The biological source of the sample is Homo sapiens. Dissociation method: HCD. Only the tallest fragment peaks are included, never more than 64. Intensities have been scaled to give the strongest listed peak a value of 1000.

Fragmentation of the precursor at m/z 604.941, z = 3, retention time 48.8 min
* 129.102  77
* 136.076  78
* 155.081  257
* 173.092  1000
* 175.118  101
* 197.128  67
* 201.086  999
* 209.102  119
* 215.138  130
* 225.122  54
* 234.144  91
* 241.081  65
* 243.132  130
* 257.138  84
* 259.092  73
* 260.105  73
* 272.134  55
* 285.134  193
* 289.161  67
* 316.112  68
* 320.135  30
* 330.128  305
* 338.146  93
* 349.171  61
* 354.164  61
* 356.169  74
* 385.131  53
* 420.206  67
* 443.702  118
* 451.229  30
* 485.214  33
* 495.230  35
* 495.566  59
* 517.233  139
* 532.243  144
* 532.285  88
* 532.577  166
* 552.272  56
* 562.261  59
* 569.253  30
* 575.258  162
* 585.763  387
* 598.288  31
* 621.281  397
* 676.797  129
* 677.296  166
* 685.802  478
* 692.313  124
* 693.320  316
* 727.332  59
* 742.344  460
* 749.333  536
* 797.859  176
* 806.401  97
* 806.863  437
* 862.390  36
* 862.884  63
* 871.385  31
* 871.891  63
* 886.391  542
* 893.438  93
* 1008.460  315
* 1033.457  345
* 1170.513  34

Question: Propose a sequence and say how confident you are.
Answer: AEELEAHFHGC(+57.02)GSVNR
Assignment confidence: 0.99
Alternative assignments: none close

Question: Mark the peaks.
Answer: 175.118 = y1, 289.161 = y2, 532.285 = y5, 692.313 = y6, 749.333 = y7, 886.391 = y8, 443.702 = y8^2, 1033.457 = y9, 517.233 = y9^2, 1170.513 = y10, 585.763 = y10^2, 621.281 = y11^2, 685.802 = y12^2, 742.344 = y13^2, 495.230 = y13^3, 806.863 = y14^2, 871.385 = y15^2, 201.086 = b2, 330.128 = b3, 272.134 = y2-NH3, 338.146 = y6-NH3^2, 676.797 = y12-H2O^2, 797.859 = y14-H2O^2, 173.092 = a2, 209.102 = internal AH, 215.138 = internal EL-CO, 225.122 = internal EL-H2O, 241.081 = internal EE-H2O, 243.132 = internal EL, 257.138 = internal HF-CO, 259.092 = internal EE, 285.134 = internal HF, 356.169 = internal AHF, 451.229 = internal LEAH, 485.214 = internal EAHF, 495.566 = y13^3+i, 677.296 = y12-H2O^2+i, 871.891 = y15^2+i